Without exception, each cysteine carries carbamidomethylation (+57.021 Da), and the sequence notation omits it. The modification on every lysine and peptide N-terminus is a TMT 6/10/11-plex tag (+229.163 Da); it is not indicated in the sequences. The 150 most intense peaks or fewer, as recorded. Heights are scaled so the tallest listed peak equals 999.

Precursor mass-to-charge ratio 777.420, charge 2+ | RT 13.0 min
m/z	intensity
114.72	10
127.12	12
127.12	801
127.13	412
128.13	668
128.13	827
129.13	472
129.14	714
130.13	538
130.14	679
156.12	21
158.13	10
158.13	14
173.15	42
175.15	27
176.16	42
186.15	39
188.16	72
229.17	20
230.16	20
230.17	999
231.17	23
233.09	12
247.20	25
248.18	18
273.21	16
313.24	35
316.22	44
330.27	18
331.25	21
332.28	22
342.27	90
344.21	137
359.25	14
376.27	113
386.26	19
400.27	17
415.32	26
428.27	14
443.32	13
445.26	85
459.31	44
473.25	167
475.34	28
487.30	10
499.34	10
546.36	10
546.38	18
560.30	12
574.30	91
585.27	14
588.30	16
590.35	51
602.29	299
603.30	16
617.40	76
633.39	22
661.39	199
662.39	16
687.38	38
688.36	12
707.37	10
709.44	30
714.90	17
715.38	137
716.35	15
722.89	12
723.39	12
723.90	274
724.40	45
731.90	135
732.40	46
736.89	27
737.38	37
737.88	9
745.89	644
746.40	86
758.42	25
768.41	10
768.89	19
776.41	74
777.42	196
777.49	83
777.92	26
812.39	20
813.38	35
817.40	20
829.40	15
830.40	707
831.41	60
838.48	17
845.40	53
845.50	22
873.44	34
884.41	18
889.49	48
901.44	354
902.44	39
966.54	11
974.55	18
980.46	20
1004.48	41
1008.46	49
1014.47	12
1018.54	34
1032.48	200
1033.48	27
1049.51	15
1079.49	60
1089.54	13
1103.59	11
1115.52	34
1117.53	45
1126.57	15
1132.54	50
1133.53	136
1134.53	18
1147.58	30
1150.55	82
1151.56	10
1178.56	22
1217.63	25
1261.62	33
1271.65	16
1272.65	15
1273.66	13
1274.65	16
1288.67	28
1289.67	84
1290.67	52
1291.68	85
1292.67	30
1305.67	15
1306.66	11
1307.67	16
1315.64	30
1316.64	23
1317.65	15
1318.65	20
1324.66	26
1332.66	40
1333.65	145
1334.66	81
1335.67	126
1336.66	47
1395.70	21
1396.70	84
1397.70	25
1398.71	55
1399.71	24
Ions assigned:
  127.12 reporter
  127.12 reporter
  127.13 reporter
  128.13 reporter
  128.13 reporter
  129.13 reporter
  129.14 reporter
  130.13 reporter
  130.14 reporter
  230.17 tag ion
  231.17 tag ion iso1
  359.25 y1-NH3+
  376.27 y1+
  400.27 a2+
  428.27 b2+
  475.34 y2+
  546.38 y3+
  560.30 a3+
  588.30 b3+
  709.44 y4+
  768.41 precursor-H2O++
  777.42 precursor++
  777.92 precursor++ iso1
  817.40 a5+
  838.48 y5+
  845.40 b5+
  966.54 y6+
  980.46 a6+
  1008.46 b6+
  1079.49 b7+
  1126.57 y7+
  1178.56 b8+
Candidate: PTCQEYAVK 90%
PTMs: only the fixed ones
Matched intensity: 50%
Cleavages seen: 7 of 8
Stretches of unproven order: P1-T2

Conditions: Protein cleavage by trypsin. Note that fragmentation was by HCD.